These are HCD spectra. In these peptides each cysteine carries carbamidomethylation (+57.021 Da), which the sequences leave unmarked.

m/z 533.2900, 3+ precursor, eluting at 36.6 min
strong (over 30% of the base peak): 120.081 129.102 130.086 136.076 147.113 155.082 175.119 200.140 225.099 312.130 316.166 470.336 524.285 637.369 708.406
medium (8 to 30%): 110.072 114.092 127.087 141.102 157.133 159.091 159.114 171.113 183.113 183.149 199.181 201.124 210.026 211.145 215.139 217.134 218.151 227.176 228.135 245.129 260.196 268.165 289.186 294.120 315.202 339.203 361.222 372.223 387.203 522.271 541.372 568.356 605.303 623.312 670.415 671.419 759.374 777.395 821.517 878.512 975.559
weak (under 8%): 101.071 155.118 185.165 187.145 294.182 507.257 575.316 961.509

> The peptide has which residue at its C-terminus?
Arginine, symbol R.

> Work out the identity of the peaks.
524.29 y4, 708.41 y6, 225.10 b2, 637.37 y5, 136.08 Y immonium, 175.12 y1, 312.13 b3, 878.51 y8, 605.30 b6-H2O, 110.07 H immonium, 777.40 b8, 361.22 y3, 268.17 internal PGL, 623.31 b6, 975.56 y9, 294.12 b3-H2O, 522.27 b5, 339.20 internal PGLA, 759.37 b8-H2O, 507.26 y4-NH3, 961.51 b10

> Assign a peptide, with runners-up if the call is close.
SHSPLTPGLAIYSVR - highly likely

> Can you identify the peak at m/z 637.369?
m/z 637.369 = y5; the last 5 residues (IYSVR), charge 1+.